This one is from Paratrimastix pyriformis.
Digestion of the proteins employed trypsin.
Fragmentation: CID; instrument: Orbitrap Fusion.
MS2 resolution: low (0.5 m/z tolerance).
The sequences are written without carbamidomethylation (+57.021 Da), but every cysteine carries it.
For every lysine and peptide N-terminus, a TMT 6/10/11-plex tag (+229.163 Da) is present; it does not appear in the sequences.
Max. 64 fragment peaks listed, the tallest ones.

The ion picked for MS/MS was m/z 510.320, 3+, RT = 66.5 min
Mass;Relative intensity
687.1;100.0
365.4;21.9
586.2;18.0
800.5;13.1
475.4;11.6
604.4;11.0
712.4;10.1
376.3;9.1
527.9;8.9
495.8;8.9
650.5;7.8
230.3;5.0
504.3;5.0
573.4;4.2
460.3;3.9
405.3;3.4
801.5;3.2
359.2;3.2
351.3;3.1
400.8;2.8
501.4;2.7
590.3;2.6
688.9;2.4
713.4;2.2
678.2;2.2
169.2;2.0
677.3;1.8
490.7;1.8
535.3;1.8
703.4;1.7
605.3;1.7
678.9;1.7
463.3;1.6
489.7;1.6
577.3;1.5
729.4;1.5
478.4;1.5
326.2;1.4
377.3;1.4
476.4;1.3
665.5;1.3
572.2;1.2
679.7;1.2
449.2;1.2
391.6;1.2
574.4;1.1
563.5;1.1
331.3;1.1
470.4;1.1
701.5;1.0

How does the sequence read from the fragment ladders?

The precursor ion at m/z 510.320 carries charge 3+, so its neutral mass is 1527.938 Da.

The y series is read from the C-terminus and starts from water plus a proton (19.018):
y1 376.3: +357.3 = K(+229.16)
y2 475.4: +99.1 = V
y3 604.4: +129.0 = E
y5 800.5: +196.1 = tentatively P + V, order unknown
From: last y ion; to: whole peptide (MH+); difference: 728.4 = a gap, not read here

b series (read from the N-terminus; start 1.007, a proton):
b1 359.2: +358.2 = E with the terminal +229.16
b2 460.3: +101.1 = T
b3 573.4: +113.1 = L/I

The complement of y 800.5 lies 156.1 from b 573.4: R

Combined: ETLR<196.1>EVK. These steps give only the mass of each gap. Each L may be isoleucine.

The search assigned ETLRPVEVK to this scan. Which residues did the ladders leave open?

PV accounts for the 196.1 gap (calc. 196.121).
Whole peptide: calculated 1527.939 Da, measured 1527.938.

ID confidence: 99%
Annotated peaks:
365.4 → b4++
586.2 → y8++
800.5 → y5
475.4 → y2
604.4 → y3
712.4 → b4-NH3
376.3 → y1
527.9 → b7++
573.4 → b3
460.3 → b2
801.5 → y5 isotope
359.2 → b1
400.8 → y5++
713.4 → b4-NH3 isotope
605.3 → y3 isotope
377.3 → y1 isotope
476.4 → y2 isotope
574.4 → b3 isotope